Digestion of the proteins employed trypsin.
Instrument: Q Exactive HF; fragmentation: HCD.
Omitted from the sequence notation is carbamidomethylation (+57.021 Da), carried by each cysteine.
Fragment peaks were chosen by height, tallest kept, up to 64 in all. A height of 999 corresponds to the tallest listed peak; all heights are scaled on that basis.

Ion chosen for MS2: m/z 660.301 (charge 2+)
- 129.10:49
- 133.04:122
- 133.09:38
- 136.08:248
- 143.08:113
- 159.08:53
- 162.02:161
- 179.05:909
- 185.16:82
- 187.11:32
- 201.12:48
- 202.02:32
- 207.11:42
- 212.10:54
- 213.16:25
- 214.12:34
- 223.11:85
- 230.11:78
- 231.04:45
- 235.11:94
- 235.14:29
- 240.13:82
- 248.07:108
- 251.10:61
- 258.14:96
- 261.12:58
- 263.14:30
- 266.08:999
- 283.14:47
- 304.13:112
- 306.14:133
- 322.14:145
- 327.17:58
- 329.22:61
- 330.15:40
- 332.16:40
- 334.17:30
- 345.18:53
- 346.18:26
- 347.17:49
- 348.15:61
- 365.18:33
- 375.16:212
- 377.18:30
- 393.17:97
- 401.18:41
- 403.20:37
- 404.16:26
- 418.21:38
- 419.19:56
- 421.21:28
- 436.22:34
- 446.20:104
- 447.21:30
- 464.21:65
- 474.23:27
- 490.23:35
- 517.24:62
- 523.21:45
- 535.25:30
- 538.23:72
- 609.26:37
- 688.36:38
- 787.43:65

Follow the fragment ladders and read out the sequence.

A neutral mass of 1318.587 Da follows from the precursor at m/z 660.301 with charge 2+.

y series, reading in from the C-terminus, initial value water plus a proton (19.018):
y1 179.05: +160.03 = C(+57.02)
y2 266.08: +87.03 = S
y ion 523.21: +257.13 = maybe A + W, or E + K, or R + T; order not shown
MH+ minus the last y ion: 796.38 = unidentified residues

b series, read from the N-terminus, starting from a proton (1.007):
b2 143.08: +142.07 = possibly A + A
b3 230.11: +87.03 = S
b4 393.17: +163.06 = Y
b5 464.21: +71.04 = A
b6 535.25: +71.04 = A

Between the cleavages of b 535.25 and y 523.21, by the precursor mass: 262.14 = maybe V + Y; order not shown

Result: [gap 142.07]SYAA[gap 262.14][gap 257.13]SC, incomplete where a mass is shown.

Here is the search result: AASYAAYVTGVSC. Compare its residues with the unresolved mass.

Gap 142.07 -> AA (142.074)
Gap 262.14 -> YV (262.132)
Gap 257.13 -> TGV (257.138)
Calculated mass 1318.586 Da; observed 1318.587 Da.

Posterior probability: 0.99
Assignments:
133.04,Imm-C(cam)
136.08,Imm-Y
143.08,b2
159.08,int(AS)
179.05,y1
187.11,int(VS)
201.12,int(VT)
207.11,int(YA-CO)
212.10,b3-H2O
223.11,int(SY-CO)
230.11,b3
235.11,int(YA)
235.14,int(YV-CO)
240.13,int(VTG-H2O)
248.07,y2-H2O
251.10,int(SY)
258.14,int(VTG)
263.14,int(YV)
266.08,y2
304.13,int(ASY-H2O)
306.14,int(YAA)
322.14,int(ASY)
334.17,int(AYV)
345.18,int(TGVS)
365.18,a4
375.16,b4-H2O
393.17,b4
404.16,y4-H2O
421.21,int(YVTG)
436.22,a5
446.20,b5-H2O
464.21,b5
517.24,b6-H2O
523.21,y5
535.25,b6